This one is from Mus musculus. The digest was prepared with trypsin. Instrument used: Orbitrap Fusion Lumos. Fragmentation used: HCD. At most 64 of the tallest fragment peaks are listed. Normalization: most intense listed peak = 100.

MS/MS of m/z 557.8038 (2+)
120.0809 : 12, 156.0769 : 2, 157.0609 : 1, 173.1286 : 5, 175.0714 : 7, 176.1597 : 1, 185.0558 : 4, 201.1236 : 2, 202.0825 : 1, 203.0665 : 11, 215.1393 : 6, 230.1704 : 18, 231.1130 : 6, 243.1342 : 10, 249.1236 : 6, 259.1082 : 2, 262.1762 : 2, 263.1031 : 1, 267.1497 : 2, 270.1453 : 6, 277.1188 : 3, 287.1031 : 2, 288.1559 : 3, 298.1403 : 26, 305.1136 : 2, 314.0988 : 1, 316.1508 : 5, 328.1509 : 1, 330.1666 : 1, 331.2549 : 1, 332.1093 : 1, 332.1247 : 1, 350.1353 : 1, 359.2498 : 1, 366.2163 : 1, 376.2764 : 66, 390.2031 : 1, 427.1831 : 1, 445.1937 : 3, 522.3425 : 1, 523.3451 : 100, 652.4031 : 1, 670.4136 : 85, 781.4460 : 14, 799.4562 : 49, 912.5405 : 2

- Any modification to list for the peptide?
  The answer is yes: a TMT 6/10/11-plex tag on K7.

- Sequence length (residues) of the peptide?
  Residues: 7.

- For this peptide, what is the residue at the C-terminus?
  Residue: lysine (K).

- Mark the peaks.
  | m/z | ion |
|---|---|
| 120.08 | F immonium |
| 173.13 | internal-SI-CO |
| 175.07 | a2 |
| 185.06 | b2-H2O |
| 201.12 | internal-SI |
| 203.07 | b2 |
| 215.14 | internal-IE-CO |
| 230.17 | intact tag |
| 243.13 | internal-IE |
| 249.12 | internal-EF-CO |
| 259.11 | internal-EF-H2O |
| 277.12 | internal-EF |
| 288.16 | a3 |
| 298.14 | b3-H2O |
| 316.15 | b3 |
| 330.17 | internal-SIE |
| 359.25 | y1-NH3 |
| 376.28 | y1 |
| 390.20 | internal-IEF |
| 427.18 | b4-H2O |
| 445.19 | b4 |
| 523.35 | y2 |
| 652.40 | y3-H2O |
| 670.41 | y3 |
| 781.45 | y4-H2O |
| 799.46 | y4 |
| 912.54 | y5 |

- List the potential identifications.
  DSIEFFK[+229.1629], firm, 99%

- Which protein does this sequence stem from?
  Cytochrome P450 3A11 (Cyp3a11, Q64459), residues 244 to 250; the same sequence is also encoded elsewhere (other genes: 3).